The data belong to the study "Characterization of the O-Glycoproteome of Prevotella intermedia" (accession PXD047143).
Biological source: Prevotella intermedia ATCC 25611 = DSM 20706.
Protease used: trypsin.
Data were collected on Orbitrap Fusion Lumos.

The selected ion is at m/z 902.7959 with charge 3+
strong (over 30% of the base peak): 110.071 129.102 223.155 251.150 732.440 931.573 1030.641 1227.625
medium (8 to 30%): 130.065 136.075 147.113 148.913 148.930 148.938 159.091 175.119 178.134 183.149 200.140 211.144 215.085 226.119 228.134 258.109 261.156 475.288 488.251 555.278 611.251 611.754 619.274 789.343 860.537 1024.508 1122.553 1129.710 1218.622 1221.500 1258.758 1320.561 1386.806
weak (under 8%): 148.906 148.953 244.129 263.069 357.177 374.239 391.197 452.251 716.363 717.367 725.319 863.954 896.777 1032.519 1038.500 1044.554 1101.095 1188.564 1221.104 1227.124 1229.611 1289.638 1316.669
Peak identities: y1 +R = 175.119, y6 = 732.440, y7 +K = 860.537, y8 +A = 931.573, y9 +V = 1030.641, y10 +V = 1129.710, y11 +E = 1258.758, y12 +Q = 1386.806, y18++ = 1044.554, y19++ +L = 1101.095, b2 +M(ox)D = 263.069, b5 +DKL = 619.274, b10 = 1221.500, b10++ = 611.251, b11 +V = 1320.561, b13++ +QE = 789.343, b5-CH4SO = 555.278, internal-EVQ = 357.177, b10++ 13C = 611.754
Proposed sequence: M(ox)DDKLTENEEVQEVVAKPIFTVR (99%)
Mods: oxidation on M1; Error: +2.8 ppm; Share of listed intensity explained: 31%; Bonds covered: 12 of 22; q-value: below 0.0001; Order taken from the database: M1-D2, D3-K4, T6-E10, P18-V22